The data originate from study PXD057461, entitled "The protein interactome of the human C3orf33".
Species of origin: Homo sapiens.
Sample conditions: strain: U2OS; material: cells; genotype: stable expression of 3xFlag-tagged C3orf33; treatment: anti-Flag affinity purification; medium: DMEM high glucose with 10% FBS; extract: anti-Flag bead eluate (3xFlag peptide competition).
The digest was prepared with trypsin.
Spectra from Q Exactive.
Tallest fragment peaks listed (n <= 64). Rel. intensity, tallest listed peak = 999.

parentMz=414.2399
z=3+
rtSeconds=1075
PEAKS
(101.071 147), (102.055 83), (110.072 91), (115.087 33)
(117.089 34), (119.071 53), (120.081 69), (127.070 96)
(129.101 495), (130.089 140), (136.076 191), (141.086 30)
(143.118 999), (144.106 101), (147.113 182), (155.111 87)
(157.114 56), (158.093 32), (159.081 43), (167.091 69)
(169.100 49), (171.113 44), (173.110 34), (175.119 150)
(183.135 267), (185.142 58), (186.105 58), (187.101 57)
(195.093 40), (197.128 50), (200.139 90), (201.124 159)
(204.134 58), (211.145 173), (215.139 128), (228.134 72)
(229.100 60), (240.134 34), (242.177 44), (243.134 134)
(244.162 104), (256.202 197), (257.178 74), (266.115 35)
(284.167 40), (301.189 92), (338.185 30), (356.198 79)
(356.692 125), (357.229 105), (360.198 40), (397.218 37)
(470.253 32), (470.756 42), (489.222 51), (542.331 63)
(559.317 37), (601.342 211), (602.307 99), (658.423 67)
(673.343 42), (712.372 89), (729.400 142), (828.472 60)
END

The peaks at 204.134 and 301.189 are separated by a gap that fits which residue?
The two peaks differ by 97.055; this matches proline (P), residue mass 97.053.

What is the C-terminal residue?
Lysine, symbol K.

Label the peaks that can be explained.
101.071 (imm. Q), 102.055 (imm. E), 129.101 (y(1)-H2O), 143.118 (a(1)), 147.113 (y(1)), 171.113 (b(1)), 204.134 (y(2)), 256.202 (a(2)), 301.189 (y(3)), 356.198 (y(7)-H2O²⁺), 356.692 (y(7)-NH3²⁺), 470.253 (y(9)-H2O²⁺), 601.342 (y(6)), 712.372 (y(7)-NH3), 729.400 (y(7)), 828.472 (y(8))

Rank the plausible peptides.
[+57.0215]-LLEVQGSRPGK (prob. 90%)

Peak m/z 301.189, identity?
The signal at m/z 301.189 corresponds to y(3), namely the last 3 residues (PGK), charge 1+.

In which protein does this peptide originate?
Serine/threonine-protein phosphatase PP1-alpha catalytic subunit (PPP1CA, P62136), residues 16 to 26.

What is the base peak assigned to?
That's a(1) at m/z 143.118, in other words the first residue (L), charge 1+, minus CO.

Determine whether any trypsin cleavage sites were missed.
The peptide contains none.